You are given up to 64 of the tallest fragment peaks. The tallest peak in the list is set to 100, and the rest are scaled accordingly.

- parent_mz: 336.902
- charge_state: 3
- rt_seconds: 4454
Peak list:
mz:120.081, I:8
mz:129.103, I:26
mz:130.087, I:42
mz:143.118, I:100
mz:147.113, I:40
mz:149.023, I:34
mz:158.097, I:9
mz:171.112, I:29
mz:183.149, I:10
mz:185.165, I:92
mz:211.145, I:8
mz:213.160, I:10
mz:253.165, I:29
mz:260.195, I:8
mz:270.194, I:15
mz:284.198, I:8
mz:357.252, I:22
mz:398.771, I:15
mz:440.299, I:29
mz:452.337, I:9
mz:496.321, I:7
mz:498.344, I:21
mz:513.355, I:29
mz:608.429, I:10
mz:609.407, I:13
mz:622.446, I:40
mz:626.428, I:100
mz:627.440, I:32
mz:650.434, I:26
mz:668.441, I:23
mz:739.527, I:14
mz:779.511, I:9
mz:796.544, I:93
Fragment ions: 147.11 y1, 260.20 y2, 357.25 y3, 513.36 y4, 626.43 y5, 739.53 y6, 796.54 y7, 398.77 y7++, 213.16 b2, 129.10 y1-H2O, 130.09 y1-NH3, 496.32 y4-NH3, 609.41 y5-NH3, 779.51 y7-NH3, 185.17 a2, 143.12 int IG-CO, 171.11 int IG, 183.15 int PL-CO, 211.15 int PL, 270.19 int LR, 284.20 int IGL, 440.30 int GLLR
Putative peptide: VIGLLRPLK - 99%
Calculated mass: 1007.6855 Da
Explained intensity: 75%
Cleavages seen: 7 of 8
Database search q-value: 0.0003
Precursor neutral mass: 1007.684 Da

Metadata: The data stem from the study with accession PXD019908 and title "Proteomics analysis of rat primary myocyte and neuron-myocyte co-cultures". Sample: Rattus norvegicus. Recorded for this sample: material: neonatal cardiomyocyte and sympathetic neuron co-culture cells; treatment: co-culture with sympathetic stellate neurons. Proteins were subjected to digestion with trypsin. Acquisition was done on Q Exactive.